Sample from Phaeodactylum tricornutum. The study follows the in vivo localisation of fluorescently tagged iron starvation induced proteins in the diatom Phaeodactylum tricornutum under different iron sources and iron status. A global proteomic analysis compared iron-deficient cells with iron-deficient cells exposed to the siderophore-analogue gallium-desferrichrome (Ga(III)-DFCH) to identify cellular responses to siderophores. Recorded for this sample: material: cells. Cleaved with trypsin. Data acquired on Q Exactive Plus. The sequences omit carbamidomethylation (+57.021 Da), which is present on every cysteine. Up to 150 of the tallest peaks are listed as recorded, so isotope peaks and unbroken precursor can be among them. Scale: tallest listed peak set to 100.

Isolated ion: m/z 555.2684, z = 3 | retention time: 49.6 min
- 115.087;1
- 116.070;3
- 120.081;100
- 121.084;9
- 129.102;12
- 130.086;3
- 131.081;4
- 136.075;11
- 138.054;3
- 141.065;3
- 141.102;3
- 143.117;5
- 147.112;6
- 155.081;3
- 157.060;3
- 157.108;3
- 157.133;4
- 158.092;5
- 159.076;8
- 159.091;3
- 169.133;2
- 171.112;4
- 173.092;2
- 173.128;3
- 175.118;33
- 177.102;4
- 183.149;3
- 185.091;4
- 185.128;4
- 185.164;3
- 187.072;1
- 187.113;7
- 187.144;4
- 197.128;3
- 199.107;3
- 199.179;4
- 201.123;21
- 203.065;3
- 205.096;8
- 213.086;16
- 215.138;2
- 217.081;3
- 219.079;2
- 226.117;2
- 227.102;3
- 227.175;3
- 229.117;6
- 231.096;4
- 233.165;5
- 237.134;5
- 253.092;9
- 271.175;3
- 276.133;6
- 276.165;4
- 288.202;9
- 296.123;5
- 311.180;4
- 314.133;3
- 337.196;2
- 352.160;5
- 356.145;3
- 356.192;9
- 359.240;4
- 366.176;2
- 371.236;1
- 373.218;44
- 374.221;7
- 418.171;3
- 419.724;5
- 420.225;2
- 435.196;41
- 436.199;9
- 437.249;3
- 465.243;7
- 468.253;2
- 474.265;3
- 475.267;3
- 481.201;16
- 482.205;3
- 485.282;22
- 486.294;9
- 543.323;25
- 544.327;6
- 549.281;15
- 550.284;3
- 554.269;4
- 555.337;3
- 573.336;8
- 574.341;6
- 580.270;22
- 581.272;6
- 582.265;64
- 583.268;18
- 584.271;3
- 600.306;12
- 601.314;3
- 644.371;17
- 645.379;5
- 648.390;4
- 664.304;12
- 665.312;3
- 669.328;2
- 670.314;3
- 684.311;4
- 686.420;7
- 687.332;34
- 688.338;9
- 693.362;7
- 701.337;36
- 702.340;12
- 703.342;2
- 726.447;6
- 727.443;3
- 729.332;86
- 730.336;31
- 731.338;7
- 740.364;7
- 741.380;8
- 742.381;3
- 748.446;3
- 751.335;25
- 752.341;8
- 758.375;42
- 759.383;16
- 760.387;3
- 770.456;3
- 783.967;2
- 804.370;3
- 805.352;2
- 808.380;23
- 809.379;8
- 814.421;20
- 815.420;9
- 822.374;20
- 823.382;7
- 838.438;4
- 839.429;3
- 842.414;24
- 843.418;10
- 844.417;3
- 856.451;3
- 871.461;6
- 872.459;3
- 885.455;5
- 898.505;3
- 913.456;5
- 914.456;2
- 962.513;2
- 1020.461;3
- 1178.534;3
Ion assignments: 175.12 y(1), 288.20 y(2), 549.28 y(4), 664.30 y(5), 751.34 y(6), 822.37 y(7), 435.20 b(3), 582.27 b(4), 729.33 b(5), 842.41 b(6), 913.46 b(7), 157.11 y(1)-H2O, 158.09 y(1)-NH3, 271.18 y(2)-NH3, 371.24 y(3)-CH4SO, 485.28 y(4)-CH4SO, 600.31 y(5)-CH4SO, 758.38 y(7)-CH4SO, 804.37 y(7)-H2O, 805.35 y(7)-NH3, 871.46 y(8)-CH4SO, 418.17 b(3)-NH3, 554.27 a(4), 701.34 a(5), 814.42 a(6), 885.46 a(7), 131.08 internal AS-CO, 141.07 internal AS-H2O, 157.13 internal LA-CO, 159.08 internal AS, 185.13 internal LA, 203.07 internal SD, 120.08 imm F, 136.08 imm Y, 121.08 imm F 13C, 436.20 b(3) 13C, 550.28 y(4) 13C, 583.27 b(4) 13C, 584.27 b(4) 13C2, 601.31 y(5)-CH4SO 13C, 665.31 y(5) 13C, 702.34 a(5) 13C, 703.34 a(5) 13C2, 730.34 b(5) 13C, 731.34 b(5) 13C2, 752.34 y(6) 13C, 759.38 y(7)-CH4SO 13C, 760.39 y(7)-CH4SO 13C2, 815.42 a(6) 13C, 823.38 y(7) 13C, 843.42 b(6) 13C, 844.42 b(6) 13C2, 872.46 y(8)-CH4SO 13C, 914.46 b(7) 13C
Candidate: RYDFFLASDNM[+15.9949]IR, firm
Elemental formula: C74H110N20O22S; Calculated mass: 1662.7824 Da; Explained intensity: 58%; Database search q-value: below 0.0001; From protein: Ribosomal protein (PTTT1_LOCUS25626, A0A8J9X2Z5)
Further peaks fit a co-eluting peptide: DIVHDIDPDTGLPTR, charge 3, m/z 555.28; its peaks: 229.12 b(2), 276.17 y(2), 373.22 y(3), 465.24 b(4), 543.32 y(5), 580.27 b(5), 644.37 y(6), 808.38 b(7), 856.45 y(8), 1020.46 b(9), 1178.53 b(11)